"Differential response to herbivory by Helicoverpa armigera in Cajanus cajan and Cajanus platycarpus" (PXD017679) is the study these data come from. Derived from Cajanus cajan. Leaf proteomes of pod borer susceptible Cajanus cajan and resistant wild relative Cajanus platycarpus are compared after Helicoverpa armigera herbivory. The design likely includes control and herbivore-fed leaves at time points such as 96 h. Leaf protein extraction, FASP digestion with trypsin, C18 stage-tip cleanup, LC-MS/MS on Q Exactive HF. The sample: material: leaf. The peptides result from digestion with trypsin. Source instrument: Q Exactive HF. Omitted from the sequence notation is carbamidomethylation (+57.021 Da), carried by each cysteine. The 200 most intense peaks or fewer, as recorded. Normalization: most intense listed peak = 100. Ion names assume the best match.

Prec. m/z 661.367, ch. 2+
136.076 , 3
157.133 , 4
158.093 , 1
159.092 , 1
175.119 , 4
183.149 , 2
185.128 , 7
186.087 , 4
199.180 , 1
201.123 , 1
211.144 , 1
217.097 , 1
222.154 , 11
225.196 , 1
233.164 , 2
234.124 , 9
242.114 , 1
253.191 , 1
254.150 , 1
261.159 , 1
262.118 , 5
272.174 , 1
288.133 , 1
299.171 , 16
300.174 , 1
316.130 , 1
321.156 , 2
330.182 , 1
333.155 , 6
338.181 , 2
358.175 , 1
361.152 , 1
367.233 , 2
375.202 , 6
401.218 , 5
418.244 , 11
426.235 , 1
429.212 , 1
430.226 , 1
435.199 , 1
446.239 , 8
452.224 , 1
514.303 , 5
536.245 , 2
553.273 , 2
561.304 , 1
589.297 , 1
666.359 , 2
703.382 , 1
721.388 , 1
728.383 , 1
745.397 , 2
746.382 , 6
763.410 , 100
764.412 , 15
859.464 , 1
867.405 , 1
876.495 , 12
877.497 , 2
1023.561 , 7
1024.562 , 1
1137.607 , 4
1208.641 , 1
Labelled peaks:
mz,ion
175.12,y1
338.18,y2
452.22,y3
553.27,y4
666.36,y5
763.41,y6
876.50,y7
1023.56,y8
1137.61,y9
1208.64,y10
185.13,b2
299.17,b3
446.24,b4
158.09,y1-NH3
321.16,y2-NH3
435.20,y3-NH3
536.25,y4-NH3
745.40,y6-H2O
746.38,y6-NH3
859.46,y7-NH3
429.21,b4-NH3
157.13,a2
418.24,a4
183.15,internal IP-CO
186.09,internal AN
211.14,internal IP
233.16,internal FI-CO
234.12,internal NF-CO
261.16,internal FI
262.12,internal NF
333.16,internal ANF
375.20,internal NFI
426.24,internal PLTN
589.30,internal PLTNY
136.08,imm Y
300.17,b3 isotope
764.41,y6 isotope
877.50,y7 isotope
1024.56,y8 isotope
Proposed sequence: LANFIPLTNYR
Confidence: very high
Not ruled out: none close
Neutral mass: 1320.719 Da